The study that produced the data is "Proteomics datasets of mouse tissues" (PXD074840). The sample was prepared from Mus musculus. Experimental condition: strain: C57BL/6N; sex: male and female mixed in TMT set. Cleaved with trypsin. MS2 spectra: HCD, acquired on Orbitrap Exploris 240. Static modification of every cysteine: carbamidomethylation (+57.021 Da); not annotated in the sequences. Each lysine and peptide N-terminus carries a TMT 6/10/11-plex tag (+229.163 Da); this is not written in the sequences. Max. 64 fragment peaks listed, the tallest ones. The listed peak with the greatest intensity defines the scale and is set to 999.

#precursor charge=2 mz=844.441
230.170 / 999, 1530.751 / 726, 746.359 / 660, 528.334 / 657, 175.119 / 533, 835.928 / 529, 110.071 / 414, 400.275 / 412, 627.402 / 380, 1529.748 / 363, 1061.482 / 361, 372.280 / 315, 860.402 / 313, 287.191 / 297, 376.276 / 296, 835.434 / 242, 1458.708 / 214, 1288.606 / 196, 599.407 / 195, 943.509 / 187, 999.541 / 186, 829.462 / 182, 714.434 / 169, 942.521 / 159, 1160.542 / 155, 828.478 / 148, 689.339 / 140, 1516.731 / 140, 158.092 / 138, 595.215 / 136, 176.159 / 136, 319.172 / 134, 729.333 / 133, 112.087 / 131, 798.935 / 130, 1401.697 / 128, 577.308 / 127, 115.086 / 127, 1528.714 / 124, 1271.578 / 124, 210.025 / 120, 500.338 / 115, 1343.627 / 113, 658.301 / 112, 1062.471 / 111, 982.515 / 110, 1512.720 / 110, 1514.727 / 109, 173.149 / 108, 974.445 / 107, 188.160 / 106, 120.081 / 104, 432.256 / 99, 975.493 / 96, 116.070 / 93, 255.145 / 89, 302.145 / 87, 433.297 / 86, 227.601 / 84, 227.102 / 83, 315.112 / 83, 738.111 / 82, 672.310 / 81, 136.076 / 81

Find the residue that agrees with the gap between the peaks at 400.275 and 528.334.
That is a gap of 128.059, so it matches glutamine (Q) (residue mass 128.059).

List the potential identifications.
  GIQVSNNGPCLGSR (0.99)

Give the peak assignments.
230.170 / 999 [cleaved tag], 1530.751 / 726 [unassigned], 746.359 / 660 [y7], 528.334 / 657 [b3], 175.119 / 533 [y1], 835.928 / 529 [parent-NH3++], 110.071 / 414 [unassigned], 400.275 / 412 [b2], 627.402 / 380 [b4], 1529.748 / 363 [unassigned], 1061.482 / 361 [y10], 372.280 / 315 [a2], 860.402 / 313 [y8], 287.191 / 297 [b1], 376.276 / 296 [unassigned], 835.434 / 242 [parent-H2O++], 1458.708 / 214 [unassigned], 1288.606 / 196 [y12], 599.407 / 195 [a4], 943.509 / 187 [unassigned], 999.541 / 186 [b8], 829.462 / 182 [unassigned], 714.434 / 169 [b5], 942.521 / 159 [b7], 1160.542 / 155 [y11], 828.478 / 148 [b6], 689.339 / 140 [y6], 1516.731 / 140 [unassigned], 158.092 / 138 [y1-NH3], 595.215 / 136 [unassigned], 176.159 / 136 [unassigned], 319.172 / 134 [y3], 729.333 / 133 [y7-NH3], 112.087 / 131 [imm R-NH3], 798.935 / 130 [unassigned], 1401.697 / 128 [y13], 577.308 / 127 [unassigned], 115.086 / 127 [unassigned], 1528.714 / 124 [unassigned], 1271.578 / 124 [y12-NH3], 210.025 / 120 [unassigned], 500.338 / 115 [a3], 1343.627 / 113 [unassigned], 658.301 / 112 [unassigned], 1062.471 / 111 [unassigned], 982.515 / 110 [b8-NH3], 1512.720 / 110 [unassigned], 1514.727 / 109 [unassigned], 173.149 / 108 [unassigned], 974.445 / 107 [y9], 188.160 / 106 [unassigned], 120.081 / 104 [unassigned], 432.256 / 99 [y4], 975.493 / 96 [unassigned], 116.070 / 93 [unassigned], 255.145 / 89 [unassigned], 302.145 / 87 [y3-NH3], 433.297 / 86 [unassigned], 227.601 / 84 [unassigned], 227.102 / 83 [unassigned], 315.112 / 83 [internal-GPC], 738.111 / 82 [unassigned], 672.310 / 81 [y6-NH3], 136.076 / 81 [unassigned]

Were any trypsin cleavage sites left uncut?
No.